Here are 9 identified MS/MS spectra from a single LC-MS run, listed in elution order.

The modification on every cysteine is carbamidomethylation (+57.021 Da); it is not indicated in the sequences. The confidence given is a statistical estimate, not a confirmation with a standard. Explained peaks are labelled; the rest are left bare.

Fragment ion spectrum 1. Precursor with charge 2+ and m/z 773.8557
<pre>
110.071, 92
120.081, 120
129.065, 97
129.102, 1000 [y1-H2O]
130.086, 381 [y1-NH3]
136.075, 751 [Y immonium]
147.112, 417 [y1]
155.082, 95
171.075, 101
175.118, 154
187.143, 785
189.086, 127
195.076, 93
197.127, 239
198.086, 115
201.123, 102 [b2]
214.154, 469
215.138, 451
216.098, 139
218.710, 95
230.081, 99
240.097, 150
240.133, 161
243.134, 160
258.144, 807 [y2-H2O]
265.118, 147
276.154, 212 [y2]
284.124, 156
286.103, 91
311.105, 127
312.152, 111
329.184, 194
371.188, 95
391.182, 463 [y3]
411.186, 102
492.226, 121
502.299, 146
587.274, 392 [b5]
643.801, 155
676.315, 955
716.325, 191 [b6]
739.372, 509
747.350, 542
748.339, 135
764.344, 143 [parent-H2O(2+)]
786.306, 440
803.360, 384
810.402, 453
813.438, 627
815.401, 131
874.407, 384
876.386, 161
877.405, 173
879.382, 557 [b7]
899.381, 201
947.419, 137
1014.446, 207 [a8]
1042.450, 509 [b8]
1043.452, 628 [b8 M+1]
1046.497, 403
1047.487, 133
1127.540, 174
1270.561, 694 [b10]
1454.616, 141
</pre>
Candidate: TVRDDEYYIDEK with an M+1 precursor - 0.99

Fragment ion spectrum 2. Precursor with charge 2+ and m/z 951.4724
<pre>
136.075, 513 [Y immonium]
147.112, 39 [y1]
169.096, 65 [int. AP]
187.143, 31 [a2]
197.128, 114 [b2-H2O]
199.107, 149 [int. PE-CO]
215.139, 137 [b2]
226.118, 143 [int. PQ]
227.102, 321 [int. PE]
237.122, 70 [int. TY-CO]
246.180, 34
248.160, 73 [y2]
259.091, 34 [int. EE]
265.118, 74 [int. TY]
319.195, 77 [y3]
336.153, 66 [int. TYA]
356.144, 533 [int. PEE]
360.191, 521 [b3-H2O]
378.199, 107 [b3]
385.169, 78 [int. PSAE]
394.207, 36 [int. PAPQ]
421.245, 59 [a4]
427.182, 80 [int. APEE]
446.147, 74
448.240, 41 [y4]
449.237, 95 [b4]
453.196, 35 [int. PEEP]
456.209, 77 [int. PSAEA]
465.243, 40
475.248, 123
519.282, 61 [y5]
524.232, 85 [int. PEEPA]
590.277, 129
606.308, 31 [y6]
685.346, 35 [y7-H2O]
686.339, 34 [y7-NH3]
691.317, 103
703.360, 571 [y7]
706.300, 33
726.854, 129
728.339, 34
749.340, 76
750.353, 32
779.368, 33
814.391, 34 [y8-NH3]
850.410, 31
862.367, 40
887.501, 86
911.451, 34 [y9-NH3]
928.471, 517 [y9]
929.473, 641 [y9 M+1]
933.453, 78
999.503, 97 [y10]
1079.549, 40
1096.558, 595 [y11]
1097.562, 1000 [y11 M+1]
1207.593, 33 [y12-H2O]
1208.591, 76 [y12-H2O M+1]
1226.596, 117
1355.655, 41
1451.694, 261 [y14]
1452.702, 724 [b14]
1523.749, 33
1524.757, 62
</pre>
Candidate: LTYAPEEPAPQPSAEATK with an M+2 precursor - 0.99

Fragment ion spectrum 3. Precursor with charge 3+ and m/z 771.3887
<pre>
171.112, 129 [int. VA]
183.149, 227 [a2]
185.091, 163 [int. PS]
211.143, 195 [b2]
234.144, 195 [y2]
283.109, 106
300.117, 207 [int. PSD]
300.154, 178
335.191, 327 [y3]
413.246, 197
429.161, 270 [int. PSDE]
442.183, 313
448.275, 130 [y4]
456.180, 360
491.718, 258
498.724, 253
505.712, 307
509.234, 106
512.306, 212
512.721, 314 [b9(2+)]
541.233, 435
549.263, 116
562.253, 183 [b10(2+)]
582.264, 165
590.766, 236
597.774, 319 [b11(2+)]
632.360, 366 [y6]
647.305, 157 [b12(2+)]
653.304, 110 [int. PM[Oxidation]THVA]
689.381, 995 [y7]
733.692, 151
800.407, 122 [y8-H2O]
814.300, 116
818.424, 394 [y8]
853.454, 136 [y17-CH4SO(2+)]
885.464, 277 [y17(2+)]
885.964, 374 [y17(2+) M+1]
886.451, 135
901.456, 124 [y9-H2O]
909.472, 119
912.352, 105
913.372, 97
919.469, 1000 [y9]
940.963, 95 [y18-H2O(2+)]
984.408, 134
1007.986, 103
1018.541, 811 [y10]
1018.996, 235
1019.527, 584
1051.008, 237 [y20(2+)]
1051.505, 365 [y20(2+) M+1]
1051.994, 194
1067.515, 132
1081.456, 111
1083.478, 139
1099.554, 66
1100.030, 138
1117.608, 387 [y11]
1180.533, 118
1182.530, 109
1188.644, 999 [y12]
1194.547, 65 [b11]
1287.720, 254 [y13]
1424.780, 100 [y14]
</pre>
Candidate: LPSDEPM[Oxidation]THVAVVTEGPSLTSK with an M+1 precursor - 0.98

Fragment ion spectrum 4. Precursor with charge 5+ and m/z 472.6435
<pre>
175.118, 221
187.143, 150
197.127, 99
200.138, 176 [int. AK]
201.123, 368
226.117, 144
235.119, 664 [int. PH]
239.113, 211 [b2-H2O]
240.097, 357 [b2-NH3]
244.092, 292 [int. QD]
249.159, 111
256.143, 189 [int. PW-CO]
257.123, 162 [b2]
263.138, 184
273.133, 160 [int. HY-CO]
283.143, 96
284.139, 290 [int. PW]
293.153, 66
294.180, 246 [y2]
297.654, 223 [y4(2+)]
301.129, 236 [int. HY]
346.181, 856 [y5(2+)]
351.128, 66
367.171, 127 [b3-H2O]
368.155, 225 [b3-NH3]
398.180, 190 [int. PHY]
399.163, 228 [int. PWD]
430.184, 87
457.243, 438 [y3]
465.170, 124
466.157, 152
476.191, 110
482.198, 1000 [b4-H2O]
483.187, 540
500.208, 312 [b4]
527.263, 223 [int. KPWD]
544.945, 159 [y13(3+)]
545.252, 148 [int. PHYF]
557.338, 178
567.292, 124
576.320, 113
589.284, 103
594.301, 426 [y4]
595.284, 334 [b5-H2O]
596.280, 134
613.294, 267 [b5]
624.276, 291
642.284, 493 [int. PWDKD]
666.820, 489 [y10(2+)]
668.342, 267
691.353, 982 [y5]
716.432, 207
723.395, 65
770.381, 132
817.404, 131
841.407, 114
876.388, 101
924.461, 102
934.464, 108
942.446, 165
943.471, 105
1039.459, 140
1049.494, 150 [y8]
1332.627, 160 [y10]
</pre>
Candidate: QQQDILTAKPWDKDPHYFK with an M+1 precursor - 0.99

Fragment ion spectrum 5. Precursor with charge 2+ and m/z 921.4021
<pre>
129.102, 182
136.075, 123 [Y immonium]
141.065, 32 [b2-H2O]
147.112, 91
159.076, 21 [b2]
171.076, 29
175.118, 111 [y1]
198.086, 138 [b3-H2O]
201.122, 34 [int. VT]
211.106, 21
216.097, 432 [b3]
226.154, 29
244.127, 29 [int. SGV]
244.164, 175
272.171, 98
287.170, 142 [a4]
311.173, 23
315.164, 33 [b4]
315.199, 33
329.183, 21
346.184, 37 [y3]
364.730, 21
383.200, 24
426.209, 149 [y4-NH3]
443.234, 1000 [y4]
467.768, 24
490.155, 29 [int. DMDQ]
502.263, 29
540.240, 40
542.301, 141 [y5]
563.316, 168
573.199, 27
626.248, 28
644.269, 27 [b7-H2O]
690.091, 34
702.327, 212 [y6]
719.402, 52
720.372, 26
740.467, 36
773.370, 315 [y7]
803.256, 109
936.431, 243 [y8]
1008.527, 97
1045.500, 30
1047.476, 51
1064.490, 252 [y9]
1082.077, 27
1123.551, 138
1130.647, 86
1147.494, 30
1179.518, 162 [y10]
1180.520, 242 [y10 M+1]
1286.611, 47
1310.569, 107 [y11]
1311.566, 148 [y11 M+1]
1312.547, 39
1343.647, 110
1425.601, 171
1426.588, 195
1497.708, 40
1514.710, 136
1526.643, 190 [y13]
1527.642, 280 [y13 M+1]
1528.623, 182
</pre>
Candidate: ASGVTDMDQYACVPGNR with an M+1 precursor - 0.99

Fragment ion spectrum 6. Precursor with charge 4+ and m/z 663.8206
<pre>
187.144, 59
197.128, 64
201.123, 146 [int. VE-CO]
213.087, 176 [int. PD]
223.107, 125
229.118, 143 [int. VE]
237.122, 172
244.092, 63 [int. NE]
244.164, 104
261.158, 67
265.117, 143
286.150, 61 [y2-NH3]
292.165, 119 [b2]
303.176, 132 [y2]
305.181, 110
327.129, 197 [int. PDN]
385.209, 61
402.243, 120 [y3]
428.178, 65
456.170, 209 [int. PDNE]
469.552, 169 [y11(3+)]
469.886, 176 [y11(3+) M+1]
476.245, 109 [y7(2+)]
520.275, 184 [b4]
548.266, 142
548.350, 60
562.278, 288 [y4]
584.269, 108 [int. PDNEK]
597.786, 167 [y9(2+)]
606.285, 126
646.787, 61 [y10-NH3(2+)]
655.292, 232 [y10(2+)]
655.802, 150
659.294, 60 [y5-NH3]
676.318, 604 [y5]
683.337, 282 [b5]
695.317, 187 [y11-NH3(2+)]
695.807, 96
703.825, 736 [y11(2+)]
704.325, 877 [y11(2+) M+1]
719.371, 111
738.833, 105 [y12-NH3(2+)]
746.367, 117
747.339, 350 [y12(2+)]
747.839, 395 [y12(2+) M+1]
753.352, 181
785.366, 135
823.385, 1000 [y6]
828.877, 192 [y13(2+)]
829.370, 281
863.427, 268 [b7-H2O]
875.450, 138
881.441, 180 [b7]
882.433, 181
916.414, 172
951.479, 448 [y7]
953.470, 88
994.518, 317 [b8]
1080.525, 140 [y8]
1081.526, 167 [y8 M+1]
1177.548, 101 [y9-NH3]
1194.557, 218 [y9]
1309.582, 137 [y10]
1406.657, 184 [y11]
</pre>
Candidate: YKVEYPTLYSPDNEKFNCVQR with an M+2 precursor - 0.99

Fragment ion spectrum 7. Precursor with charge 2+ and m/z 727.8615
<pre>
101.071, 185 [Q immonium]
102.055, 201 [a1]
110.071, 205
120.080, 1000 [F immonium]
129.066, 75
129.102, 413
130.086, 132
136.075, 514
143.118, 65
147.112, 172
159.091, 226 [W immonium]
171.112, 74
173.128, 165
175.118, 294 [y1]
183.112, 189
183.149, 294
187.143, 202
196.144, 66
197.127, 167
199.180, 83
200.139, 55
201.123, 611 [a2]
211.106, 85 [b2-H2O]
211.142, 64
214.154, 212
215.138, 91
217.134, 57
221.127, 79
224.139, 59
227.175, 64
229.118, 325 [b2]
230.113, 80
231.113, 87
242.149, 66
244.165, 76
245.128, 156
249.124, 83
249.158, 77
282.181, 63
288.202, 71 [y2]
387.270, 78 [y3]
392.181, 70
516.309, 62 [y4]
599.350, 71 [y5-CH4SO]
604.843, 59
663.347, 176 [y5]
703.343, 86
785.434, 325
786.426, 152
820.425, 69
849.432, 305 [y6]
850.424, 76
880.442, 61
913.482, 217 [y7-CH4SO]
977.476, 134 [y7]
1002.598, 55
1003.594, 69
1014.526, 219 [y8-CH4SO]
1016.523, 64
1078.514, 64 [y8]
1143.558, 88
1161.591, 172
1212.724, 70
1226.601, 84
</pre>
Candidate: EVFTQWM[Oxidation]EVIR with an M+1 precursor - 0.99

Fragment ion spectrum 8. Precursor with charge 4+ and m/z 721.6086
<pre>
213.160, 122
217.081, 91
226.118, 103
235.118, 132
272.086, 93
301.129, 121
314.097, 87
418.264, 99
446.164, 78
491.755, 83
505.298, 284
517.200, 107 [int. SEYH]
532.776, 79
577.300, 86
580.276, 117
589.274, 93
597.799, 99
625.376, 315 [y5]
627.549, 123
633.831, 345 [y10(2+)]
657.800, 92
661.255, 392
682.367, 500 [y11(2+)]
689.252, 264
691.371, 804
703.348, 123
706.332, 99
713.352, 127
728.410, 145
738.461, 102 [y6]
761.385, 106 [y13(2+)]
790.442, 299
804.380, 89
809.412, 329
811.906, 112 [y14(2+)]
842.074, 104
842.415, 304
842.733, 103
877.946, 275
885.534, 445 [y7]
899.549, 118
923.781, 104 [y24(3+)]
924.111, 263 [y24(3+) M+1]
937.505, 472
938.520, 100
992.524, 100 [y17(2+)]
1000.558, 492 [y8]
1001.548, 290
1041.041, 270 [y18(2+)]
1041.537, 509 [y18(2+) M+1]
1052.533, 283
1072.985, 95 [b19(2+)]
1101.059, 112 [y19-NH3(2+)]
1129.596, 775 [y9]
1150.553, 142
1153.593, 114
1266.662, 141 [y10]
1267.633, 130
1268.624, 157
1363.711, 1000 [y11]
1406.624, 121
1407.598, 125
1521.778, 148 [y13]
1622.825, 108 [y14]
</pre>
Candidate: LGDSEYHPFTLTSAPHEDFLSLHIR with an M+1 precursor - 0.99

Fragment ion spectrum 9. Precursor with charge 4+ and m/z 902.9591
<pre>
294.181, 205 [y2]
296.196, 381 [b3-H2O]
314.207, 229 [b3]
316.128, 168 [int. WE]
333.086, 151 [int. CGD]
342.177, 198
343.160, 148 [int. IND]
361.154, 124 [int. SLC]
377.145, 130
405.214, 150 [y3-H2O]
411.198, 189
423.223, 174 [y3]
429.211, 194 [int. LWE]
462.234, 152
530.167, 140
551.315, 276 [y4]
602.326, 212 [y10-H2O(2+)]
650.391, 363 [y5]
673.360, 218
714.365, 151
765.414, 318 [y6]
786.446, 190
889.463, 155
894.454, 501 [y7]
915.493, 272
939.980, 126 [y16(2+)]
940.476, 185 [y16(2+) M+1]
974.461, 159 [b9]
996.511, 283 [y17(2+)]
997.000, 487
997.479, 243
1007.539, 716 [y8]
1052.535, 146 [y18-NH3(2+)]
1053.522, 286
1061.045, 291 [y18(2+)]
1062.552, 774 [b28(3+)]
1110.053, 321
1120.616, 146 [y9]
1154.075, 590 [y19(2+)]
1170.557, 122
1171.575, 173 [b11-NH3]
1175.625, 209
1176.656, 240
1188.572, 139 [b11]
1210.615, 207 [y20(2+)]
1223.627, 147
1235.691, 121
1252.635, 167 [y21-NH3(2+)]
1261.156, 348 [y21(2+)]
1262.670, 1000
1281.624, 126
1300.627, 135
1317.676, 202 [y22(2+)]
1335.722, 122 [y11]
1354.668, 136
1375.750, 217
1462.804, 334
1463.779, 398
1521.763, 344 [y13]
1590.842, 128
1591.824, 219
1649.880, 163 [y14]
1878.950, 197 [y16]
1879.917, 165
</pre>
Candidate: LISLCGDNTITLWEINDKGENTILEDVKEFK with an M+1 precursor - 0.95

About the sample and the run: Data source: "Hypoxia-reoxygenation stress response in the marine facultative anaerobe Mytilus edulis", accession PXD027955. The sample comes from Mytilus edulis. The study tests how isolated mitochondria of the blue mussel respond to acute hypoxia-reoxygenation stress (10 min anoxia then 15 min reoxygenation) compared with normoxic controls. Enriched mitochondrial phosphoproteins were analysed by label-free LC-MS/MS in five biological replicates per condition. Proteins were cut into peptides with trypsin. Tandem mass spectra were obtained on Q Exactive.